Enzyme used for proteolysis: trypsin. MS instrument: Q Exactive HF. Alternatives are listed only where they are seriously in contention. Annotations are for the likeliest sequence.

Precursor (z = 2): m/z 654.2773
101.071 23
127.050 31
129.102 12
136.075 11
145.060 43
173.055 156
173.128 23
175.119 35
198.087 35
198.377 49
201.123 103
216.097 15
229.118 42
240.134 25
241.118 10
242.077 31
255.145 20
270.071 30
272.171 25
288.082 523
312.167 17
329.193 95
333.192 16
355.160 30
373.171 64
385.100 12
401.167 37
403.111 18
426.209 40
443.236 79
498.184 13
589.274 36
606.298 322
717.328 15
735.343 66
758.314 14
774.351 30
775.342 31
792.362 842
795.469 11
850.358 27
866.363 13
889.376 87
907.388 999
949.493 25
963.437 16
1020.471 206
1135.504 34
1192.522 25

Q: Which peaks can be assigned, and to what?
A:
| m/z | ion |
|---|---|
| 175.119 | y1+ +R |
| 272.171 | y2+ +P |
| 329.193 | y3+ +G |
| 443.236 | y4+ +N |
| 606.298 | y5+ +Y |
| 735.343 | y6+ +E |
| 792.362 | y7+ +G |
| 907.388 | y8+ +D |
| 1020.471 | y9+ +L |
| 1135.504 | y10+ +D |
| 1192.522 | y11+ +G |
| 173.055 | b2+ +N(+0.98)G |
| 288.082 | b3+ +D |
| 401.167 | b4+ +L |
| 255.145 | y2-NH3+ |
| 312.167 | y3-NH3+ |
| 426.209 | y4-NH3+ |
| 589.274 | y5-NH3+ |
| 717.328 | y6-H2O+ |
| 774.351 | y7-H2O+ |
| 775.342 | y7-NH3+ |
| 889.376 | y8-H2O+ |
| 270.071 | b3-H2O+ |
| 498.184 | b5-H2O+ |
| 145.060 | a2+ |
| 373.171 | a4+ |
| 201.123 | internal DL-CO |
| 229.118 | internal DL |
| 136.075 | Y immonium |

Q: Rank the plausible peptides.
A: N(+0.98)GDLDGEYNGPR (almost certain, 99%)

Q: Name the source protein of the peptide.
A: Probable protein disulfide-isomerase ER-60 (P38658), residues 100 to 111 (other genes whose proteins hold it: 1).

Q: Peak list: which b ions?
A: b2, b3 and b4.

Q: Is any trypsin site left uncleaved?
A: Zero.